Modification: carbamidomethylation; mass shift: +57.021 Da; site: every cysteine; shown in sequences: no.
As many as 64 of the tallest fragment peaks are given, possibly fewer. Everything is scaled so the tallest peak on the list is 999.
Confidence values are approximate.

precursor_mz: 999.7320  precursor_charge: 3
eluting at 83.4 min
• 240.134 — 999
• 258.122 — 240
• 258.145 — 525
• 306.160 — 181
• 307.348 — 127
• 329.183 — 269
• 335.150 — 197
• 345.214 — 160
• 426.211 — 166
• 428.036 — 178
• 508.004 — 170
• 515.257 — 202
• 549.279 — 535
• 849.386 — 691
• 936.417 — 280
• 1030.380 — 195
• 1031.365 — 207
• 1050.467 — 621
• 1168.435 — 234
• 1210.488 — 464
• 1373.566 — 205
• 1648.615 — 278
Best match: ASVAWFFEGCGHCDYCNSGNETLCR
Estimated confidence: high, 99%
Modified residues: only the fixed ones
Calculated mass: 2996.1735 Da
Cleavages seen: 13 of 24
Peaks accounted for:
335.15 y2
549.28 y4
849.39 y7
936.42 y8
1050.47 y9
1210.49 y10
1373.57 y11
1648.62 y13
1030.38 y17(2+)
1168.44 y19(2+)
258.15 b3
329.18 b4
515.26 b5
240.13 b3-H2O
258.12 int(AW)

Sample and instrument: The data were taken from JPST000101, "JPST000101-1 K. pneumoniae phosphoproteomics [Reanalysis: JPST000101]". Derived from Klebsiella pneumoniae. Sample conditions: extract: phosphopeptide enrichment. Proteolysis: trypsin. MS used: TripleTOF 5600.